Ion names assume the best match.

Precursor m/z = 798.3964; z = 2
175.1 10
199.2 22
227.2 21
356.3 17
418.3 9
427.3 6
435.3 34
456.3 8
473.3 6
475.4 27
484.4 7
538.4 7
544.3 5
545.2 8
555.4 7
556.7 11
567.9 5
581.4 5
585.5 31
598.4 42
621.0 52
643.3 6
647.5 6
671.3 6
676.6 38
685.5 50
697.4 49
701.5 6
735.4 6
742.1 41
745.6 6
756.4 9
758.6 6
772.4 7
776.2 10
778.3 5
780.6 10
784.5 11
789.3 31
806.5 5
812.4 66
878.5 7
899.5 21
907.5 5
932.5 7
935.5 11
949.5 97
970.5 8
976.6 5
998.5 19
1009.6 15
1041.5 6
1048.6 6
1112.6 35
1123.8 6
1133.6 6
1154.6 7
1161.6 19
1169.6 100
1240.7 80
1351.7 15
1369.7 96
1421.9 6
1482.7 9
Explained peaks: y1+ at 175.1; y3+ at 435.3; y4+ at 598.4; y5+ at 697.4; y6+ at 812.4; y7+ at 949.5; y7++ at 475.4; y8+ at 1112.6; y8++ at 556.7; y9+ at 1169.6; y9++ at 585.5; y10+ at 1240.7; y10++ at 621.0; y11+ at 1369.7; y11++ at 685.5; y12+ at 1482.7; y12++ at 742.1; b2+ at 227.2; b3+ at 356.3; b4+ at 427.3; b5+ at 484.4; b6+ at 647.5; b7+ at 784.5; b8+ at 899.5; b9+ at 998.5; b10+ at 1161.6; b12+ at 1421.9; y3-NH3+ at 418.3; y7-NH3+ at 932.5; y11-H2O+ at 1351.7; a2+ at 199.2; a5+ at 456.3; a7+ at 756.4; a9+ at 970.5; a10+ at 1133.6; precursor-H2O++ at 789.3
Rank 1: LLEAGYHDVYPYR (confidence 99%)
Monoisotopic mass: 1594.7780 Da | Error: +0.2 ppm | Explained intensity: 83% | Cleavages seen: 11 of 12 | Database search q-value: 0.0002 | Residues whose order the peaks leave open: P11-Y12

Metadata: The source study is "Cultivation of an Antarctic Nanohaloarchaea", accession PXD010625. Sample conditions: run type: fraction series; organism: Candidatus Nanohaloarchaeum antarcticus with Halorubrum lacusprofundi (enrichment co-culture); material: cells (whole cell protein extract); extract: SDS-PAGE gel slice, in-gel trypsin digest; fraction: gel slice 95-175 kDa. Proteins were proteolysed with trypsin. MS/MS acquired on Orbitrap Fusion Lumos. Fragment masses are of low resolution, good to about 0.5 m/z.